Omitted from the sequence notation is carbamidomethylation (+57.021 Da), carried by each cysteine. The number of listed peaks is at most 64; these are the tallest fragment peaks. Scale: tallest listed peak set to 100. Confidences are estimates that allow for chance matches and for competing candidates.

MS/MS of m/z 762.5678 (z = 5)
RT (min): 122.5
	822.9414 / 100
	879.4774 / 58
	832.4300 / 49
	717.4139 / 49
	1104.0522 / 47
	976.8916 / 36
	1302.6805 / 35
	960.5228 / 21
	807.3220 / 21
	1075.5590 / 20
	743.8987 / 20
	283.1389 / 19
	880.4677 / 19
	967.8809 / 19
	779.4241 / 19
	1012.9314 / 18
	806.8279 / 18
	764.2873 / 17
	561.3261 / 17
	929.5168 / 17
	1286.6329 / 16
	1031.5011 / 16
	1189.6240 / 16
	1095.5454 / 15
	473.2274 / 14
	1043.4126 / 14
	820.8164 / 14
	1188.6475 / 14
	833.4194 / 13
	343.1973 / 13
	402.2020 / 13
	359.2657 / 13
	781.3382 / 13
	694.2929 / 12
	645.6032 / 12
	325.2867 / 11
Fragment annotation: 359.2657 = y3+ +VIK; 561.3261 = y5+ +SD; 717.4139 = y7+ +GV; 832.4300 = y8+ +D; 960.5228 = y9+ +K; 1075.5590 = y10+ +D; 1188.6475 = y11+ +L; 1302.6805 = y12+ +N; 743.8987 = y14++ +AL; 779.4241 = y15++ +A; 822.9414 = y16++ +S; 879.4774 = y17++ +L; 402.2020 = b4+; 694.2929 = b6+ +EY; 781.3382 = b7+ +S; 764.2873 = b14++; 820.8164 = b15++ +L; 976.8916 = b18++ +PSQ; 283.1389 = b3-H2O+; 967.8809 = b18-H2O++; 343.1973 = int LSAA
Call: GDKTEYSFDSGSTNLPSQVLSAALNLDKDGVSDVIK with a calcium ion in place of two protons (+37.947 Da) (unlocalised), highly likely
Protein match: Foldase protein PrsA (prsA, Q8CVC6) | Position in protein: 184-219 | Protein's organism: Streptococcus mutans | Precursor neutral mass: 3807.803 Da

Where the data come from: organism=Streptococcus mutans serotype C. Sample details: material: cytoplasmic membrane; medium: Terleckyj defined medium; genotype: srtA deletion. For digestion, trypsin was used. Instrument | Q Exactive HF.